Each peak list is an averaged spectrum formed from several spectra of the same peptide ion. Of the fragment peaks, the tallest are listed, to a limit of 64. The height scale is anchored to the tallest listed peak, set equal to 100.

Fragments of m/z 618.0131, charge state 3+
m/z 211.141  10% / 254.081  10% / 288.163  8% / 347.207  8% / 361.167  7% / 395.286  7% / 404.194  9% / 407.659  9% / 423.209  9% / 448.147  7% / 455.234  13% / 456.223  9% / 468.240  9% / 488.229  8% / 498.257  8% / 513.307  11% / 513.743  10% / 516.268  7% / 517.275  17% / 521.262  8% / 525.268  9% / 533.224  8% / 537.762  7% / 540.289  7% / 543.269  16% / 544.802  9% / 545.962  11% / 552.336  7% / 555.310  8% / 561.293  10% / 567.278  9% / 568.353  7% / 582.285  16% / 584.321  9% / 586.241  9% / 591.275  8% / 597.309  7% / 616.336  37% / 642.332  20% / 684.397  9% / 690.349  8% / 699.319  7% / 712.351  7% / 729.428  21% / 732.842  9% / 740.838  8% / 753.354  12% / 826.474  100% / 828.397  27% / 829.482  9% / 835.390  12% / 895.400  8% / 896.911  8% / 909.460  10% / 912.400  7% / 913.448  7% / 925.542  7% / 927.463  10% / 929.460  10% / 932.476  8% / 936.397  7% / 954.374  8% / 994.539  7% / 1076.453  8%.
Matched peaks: 826.474: y7; 616.336: y5; 828.397: b9; 729.428: y6; 642.332: b7; 517.275: y4; 543.269: b6; 927.463: b10; 909.460: b10-H2O; 468.240: b5-H2O; 525.268: b6-H2O; 404.194: y3; 925.542: y8
Proposed peptide: LDGSLGVADVVPIVLC[+57.0215]PK, probability 0.99
Matched intensity: 40%

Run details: Sample origin: Zea mays. The method of fragmentation was CID.